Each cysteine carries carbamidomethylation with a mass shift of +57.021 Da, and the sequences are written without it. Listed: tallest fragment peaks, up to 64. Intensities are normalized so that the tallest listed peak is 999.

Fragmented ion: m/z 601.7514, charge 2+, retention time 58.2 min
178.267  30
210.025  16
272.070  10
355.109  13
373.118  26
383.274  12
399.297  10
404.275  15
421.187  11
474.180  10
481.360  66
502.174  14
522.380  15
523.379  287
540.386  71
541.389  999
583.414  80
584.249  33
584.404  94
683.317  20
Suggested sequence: (-17.03)-QCTYMDRVF, probability 90%
Chemical formula: C52H75N13O16S2
Intensity explained: 3%
Bond coverage: 2 of 8
Species: Mus musculus
Neutral mass: 1201.488 Da
Residues whose order the peaks leave open: Q1-C2, Y4-F9
Ion assignments:
* 272.070 = b2
* 355.109 = b3-H2O
* 373.118 = b3

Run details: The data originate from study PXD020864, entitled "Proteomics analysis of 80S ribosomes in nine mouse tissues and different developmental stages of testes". Species of origin: Mus musculus. Sample conditions: material: testis; time: 4 weeks postnatal; extract: 80S ribosome (monosome) proteins. enzyme=trypsin. Spectra were recorded on Orbitrap Fusion Lumos using HCD fragmentation.